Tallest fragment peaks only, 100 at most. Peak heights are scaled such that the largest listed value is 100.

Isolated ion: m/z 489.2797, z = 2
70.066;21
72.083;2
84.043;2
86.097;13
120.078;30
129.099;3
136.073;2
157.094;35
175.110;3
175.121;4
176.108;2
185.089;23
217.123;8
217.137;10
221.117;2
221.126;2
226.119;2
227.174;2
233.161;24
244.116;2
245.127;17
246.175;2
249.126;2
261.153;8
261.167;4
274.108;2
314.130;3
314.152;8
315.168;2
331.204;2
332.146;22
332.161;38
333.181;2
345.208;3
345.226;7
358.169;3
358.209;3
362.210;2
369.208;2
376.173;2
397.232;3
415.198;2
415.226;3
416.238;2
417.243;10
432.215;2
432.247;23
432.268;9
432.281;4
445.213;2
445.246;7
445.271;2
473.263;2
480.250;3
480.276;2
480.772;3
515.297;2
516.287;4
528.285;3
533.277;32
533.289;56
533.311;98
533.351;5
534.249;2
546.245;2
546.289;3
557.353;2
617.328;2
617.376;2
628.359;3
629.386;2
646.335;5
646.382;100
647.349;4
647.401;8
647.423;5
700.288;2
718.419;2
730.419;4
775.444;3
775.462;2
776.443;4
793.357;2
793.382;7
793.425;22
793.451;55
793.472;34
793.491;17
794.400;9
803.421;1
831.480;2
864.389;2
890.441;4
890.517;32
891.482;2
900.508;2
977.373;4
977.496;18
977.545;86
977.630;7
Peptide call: SPFITSGLR (confidence 99%)
Modified residues: none; Elemental formula: C44H72N12O13; Precursor error: +10.9 ppm; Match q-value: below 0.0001; Neutral mass: 976.545 Da
Fragment matches: y1 175.121; y3 345.226; y4 432.247; y5 533.311; y6 646.382; y7 793.451; y7^2+ 397.232; y8 890.517; b2 185.089; b3 332.161; b4 445.246; b5 546.289; b8 803.421; y4-17 415.226; y5-18 515.297; y5-17 516.287; y6-18 628.359; y6-17 629.386; y7-18 775.444; y7-17 776.443; b3-18 314.152; b5-18 528.285; a2 157.094; a4 417.243; parent-18^2+ 480.276; parent-17^2+ 480.772; parent 977.545; PF-28 internal 217.137; PF internal 245.127; PFI internal 358.209; FIT internal 362.210; imm P 70.066; imm L/I 86.097; imm F 120.078

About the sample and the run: Experimental condition: organism: Lactobacillus reuteri; strain: ATCC 23272; material: cell pellet; time: 60 h growth; medium: MRS broth, anaerobic. Proteins were proteolysed with trypsin. Run on TripleTOF 5600.